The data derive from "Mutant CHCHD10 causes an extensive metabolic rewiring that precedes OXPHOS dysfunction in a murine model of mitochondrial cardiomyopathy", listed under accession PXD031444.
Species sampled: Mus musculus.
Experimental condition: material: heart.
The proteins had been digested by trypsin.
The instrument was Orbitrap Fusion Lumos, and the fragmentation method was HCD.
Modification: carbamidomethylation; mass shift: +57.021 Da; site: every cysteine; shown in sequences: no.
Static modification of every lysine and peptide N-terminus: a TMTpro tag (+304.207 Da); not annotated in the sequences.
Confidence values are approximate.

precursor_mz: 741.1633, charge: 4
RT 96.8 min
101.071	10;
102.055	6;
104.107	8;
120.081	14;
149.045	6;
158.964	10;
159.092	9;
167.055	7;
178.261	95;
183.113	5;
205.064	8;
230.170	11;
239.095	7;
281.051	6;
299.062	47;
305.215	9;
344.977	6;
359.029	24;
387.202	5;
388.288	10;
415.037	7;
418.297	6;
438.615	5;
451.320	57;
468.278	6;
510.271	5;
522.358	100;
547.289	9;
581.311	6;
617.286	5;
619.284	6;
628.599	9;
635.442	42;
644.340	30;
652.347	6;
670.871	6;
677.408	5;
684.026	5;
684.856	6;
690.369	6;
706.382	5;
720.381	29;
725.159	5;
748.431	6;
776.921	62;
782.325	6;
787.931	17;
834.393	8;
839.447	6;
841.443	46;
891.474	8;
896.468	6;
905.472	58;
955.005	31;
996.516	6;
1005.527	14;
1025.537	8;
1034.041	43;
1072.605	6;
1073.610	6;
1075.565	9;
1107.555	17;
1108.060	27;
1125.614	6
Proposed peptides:
- YLEEERPFAIEQVTGM[Oxidation]LLAK, probability 99%
Explained intensity: 57% | Backbone bonds with an ion: 14 of 19 | Protein: Heat shock 70 kDa protein 4L (Hspa4l, P48722) | Protein's organism: Mus musculus | Neutral mass: 2960.624 Da | Order taken from the database: L2-E4, E5-F8
Peak assignments: immonium Q = 101.071, immonium E = 102.055, immonium F = 120.081, internal GM[Oxidation] = 205.064, cleaved tag = 305.215, y_1 = 451.320, b_1 = 468.278, y_2 = 522.358, y_3 = 635.442, b_8^2 = 684.856, b_9^2 = 720.381, precursor-CH4SO^4 = 725.159, b_10^2 = 776.921, b_4 = 839.447, b_11^2 = 841.443, b_12-H2O^2 = 896.468, b_12^2 = 905.472, b_13^2 = 955.005, b_14-H2O^2 = 996.516, b_14^2 = 1005.527, b_15^2 = 1034.041, b_16^2 = 1107.555, b_16^2 13C = 1108.060